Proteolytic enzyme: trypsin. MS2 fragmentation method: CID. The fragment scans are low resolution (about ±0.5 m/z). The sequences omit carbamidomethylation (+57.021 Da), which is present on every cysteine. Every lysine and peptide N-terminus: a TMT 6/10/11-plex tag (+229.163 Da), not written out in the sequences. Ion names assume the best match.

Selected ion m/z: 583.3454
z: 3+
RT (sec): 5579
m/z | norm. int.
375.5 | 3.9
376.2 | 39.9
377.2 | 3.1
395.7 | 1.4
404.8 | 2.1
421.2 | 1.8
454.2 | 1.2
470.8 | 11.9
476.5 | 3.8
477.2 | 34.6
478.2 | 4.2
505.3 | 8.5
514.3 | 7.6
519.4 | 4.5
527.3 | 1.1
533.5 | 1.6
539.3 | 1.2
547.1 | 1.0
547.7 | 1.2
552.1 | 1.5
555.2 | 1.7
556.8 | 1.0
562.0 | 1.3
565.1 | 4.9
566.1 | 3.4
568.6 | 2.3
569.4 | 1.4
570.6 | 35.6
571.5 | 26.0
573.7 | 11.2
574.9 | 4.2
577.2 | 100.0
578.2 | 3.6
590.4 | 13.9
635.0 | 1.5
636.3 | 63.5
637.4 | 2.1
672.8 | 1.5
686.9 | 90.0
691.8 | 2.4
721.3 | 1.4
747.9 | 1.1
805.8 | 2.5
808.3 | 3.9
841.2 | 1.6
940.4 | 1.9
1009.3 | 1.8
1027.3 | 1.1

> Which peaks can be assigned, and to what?
376.2 [y1 +K]; 477.2 [y2 +T]; 590.4 [y3 +L]; 808.3 [y5 +SM]; 404.8 [y5++]; 470.8 [b6++]; 514.3 [b7++ +S]; 636.3 [b9++ +ML]; 686.9 [b10++ +T]; 505.3 [b7-H2O++]; 570.6 [b8-H2O++]; 577.2 [prec-H2O+++]; 377.2 [y1 iso1]; 478.2 [y2 iso1]

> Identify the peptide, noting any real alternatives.
QIPCIVSMLTK
Probability correct: 99%

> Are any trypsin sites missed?
Missed cleavages: none.

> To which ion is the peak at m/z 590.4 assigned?
m/z 590.4 is identified as y3, representing the last 3 residues (LTK), charge 1+.

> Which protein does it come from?
Caspase-3 (Casp3, P70677), residues 261 to 271.